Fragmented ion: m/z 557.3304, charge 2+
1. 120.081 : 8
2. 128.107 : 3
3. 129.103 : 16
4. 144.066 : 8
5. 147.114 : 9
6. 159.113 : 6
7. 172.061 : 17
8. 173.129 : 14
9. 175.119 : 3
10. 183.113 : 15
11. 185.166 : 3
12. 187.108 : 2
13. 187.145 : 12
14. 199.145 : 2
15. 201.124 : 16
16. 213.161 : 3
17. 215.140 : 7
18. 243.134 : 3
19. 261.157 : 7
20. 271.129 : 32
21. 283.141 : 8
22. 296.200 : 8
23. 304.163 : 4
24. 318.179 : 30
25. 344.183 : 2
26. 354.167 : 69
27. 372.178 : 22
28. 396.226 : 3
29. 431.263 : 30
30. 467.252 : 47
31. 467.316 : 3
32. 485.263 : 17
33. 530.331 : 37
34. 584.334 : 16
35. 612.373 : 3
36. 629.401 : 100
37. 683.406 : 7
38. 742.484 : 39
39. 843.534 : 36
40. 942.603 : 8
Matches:
- (+42.01)-EVTIVVLGNK (very strong)
Modifications: acetylation on the N-terminus
Taxon: Homo sapiens
Residues whose order the peaks leave open: none
Fragment matches:
mz,ion
129.10,y1-H2O
144.07,a1
147.11,y1
172.06,b1
173.13,internal-VT-CO
183.11,internal-VT-H2O
185.17,internal-IV-CO
187.15,internal-TI-CO
199.15,internal-VV
201.12,internal-VT
213.16,internal-IV
215.14,internal-TI
243.13,a2
261.16,y2
271.13,b2
318.18,y3
344.18,a3
354.17,b3-H2O
372.18,b3
431.26,y4
467.25,b4-H2O
485.26,b4
530.33,y5
584.33,b5
612.37,y6-NH3
629.40,y6
683.41,b6
742.48,y7
843.53,y8
942.60,y9

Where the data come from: Sample species: Homo sapiens. Proteins were proteolysed with trypsin. Spectra were acquired by HCD fragmentation.